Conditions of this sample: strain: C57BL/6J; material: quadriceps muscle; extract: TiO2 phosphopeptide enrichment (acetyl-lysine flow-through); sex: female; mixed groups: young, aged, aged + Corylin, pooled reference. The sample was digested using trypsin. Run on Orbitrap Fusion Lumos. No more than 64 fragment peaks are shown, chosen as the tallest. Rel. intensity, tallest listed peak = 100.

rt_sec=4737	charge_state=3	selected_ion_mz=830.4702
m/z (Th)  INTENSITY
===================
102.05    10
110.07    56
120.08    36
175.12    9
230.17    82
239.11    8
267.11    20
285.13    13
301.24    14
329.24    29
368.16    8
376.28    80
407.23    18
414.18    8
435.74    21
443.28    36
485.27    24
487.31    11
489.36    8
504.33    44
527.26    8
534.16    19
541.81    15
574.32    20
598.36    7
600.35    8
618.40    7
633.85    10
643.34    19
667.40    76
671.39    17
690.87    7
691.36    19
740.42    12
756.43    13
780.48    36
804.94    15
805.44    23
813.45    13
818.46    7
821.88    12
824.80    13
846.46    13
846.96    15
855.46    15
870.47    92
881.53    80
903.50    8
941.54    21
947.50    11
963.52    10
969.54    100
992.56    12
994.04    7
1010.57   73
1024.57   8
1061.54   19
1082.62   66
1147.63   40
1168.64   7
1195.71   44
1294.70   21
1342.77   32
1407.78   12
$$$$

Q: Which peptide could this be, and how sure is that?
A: [TMT6plex]-VNPCIGGVILFHETLYQK[TMT6plex] (99%)

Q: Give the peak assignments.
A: 969.54 is b8 | 870.47 is b7 | 230.17 is intact tag | 376.28 is y1 | 881.53 is y5 | 667.40 is y3 | 1010.57 is y6 | 1082.62 is b9 | 110.07 is immonium H | 504.33 is y2 | 1195.71 is b10 | 1147.63 is y7 | 120.08 is immonium F | 780.48 is y4 | 443.28 is b2 | 1342.77 is b11 | 329.24 is b1 | 805.44 is b13++ 13C | 1294.70 is y8 | 941.54 is a8 | 267.11 is internal-HE | 574.32 is y7++ | 643.34 is b4 | 846.96 is b14-H2O++ 13C | 855.46 is b14++ | 804.94 is b13++ | 301.24 is a1 | 756.43 is b5 | 285.13 is internal-FH | 824.80 is prec-NH3+++ | 813.45 is b6 | 846.46 is b14-H2O++ | 740.42 is b12++ | 992.56 is y6-H2O | 1407.78 is y9 | 487.31 is y2-NH3 | 102.05 is immonium E | 903.50 is b15-NH3++ | 368.16 is internal-HET | 414.18 is internal-FHE | 527.26 is internal-LFHE | 239.11 is internal-HE-CO

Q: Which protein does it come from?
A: Fructose-bisphosphate aldolase A (Aldoa, P05064), residues 70 to 87 (shared; other genes: 1).

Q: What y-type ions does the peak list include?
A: y1, y2, y3, y4, y5, y6, y7, y8 and y9.

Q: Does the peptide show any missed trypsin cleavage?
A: No missed cleavages.

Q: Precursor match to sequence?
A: The expected m/z is 830.4712, making the error -1.2 ppm.